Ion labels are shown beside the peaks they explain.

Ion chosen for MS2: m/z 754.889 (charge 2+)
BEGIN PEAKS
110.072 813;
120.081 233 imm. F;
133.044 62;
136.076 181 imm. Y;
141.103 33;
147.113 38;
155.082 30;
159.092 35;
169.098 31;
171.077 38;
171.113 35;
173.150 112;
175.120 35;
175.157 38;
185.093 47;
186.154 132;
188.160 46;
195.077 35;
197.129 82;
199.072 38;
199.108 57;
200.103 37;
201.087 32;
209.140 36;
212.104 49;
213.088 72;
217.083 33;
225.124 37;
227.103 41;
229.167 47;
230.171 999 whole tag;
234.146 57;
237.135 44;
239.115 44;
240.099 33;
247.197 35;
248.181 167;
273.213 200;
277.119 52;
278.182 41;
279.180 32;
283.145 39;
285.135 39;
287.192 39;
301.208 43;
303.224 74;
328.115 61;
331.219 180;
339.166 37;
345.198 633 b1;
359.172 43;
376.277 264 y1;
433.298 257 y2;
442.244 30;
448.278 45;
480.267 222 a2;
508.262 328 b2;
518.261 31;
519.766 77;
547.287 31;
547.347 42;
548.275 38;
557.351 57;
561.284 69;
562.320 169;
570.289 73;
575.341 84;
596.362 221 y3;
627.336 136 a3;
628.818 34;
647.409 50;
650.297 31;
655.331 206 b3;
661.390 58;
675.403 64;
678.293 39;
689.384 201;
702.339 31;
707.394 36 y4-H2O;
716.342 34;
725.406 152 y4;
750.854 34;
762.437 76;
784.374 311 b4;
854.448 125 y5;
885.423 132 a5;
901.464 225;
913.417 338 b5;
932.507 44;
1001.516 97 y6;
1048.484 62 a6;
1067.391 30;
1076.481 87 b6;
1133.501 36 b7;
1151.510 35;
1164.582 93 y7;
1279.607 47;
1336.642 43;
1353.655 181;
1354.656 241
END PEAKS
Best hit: [+229.1629]-DYFEEYGK[+229.1629]
Estimated probability: 70%
Alternative assignments: [+229.1629]-DYFEQ[+0.9840]YGK[+229.1629] - 20%
Measured neutral mass: 1507.763 Da

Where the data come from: The sample under study is from Mus musculus. Conditions of this sample: strain: C57BL/6J; material: pancreatic islets.